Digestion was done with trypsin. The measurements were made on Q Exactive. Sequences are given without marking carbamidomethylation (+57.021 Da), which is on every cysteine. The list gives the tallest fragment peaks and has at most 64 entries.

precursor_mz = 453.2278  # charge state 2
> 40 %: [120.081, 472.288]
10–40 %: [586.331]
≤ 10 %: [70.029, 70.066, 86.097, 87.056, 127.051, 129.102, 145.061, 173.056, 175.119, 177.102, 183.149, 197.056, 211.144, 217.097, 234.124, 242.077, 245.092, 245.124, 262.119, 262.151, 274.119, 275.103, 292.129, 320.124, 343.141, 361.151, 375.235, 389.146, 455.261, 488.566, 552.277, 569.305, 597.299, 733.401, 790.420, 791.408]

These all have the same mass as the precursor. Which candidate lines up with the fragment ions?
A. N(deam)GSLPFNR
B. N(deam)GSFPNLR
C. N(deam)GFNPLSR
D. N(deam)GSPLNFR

The answer is C, N(deam)GFNPLSR. A count of matched b and y ions gives 4 for A, 4 for B, 9 for C and 4 for D.

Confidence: firm, 98%
Explained peaks: 175.119 is y1 | 262.151 is y2 | 375.235 is y3 | 472.288 is y4 | 586.331 is y5 | 733.401 is y6 | 790.420 is y7 | 173.056 is b2 | 320.124 is b3 | 245.124 is y2-NH3 | 455.261 is y4-NH3 | 569.305 is y5-NH3 | 145.061 is a2 | 292.129 is a3 | 183.149 is internal PL-CO | 211.144 is internal PL | 234.124 is internal FN-CO | 262.119 is internal FN | 70.066 is imm. P | 86.097 is imm. L/I | 87.056 is imm. N | 120.081 is imm. F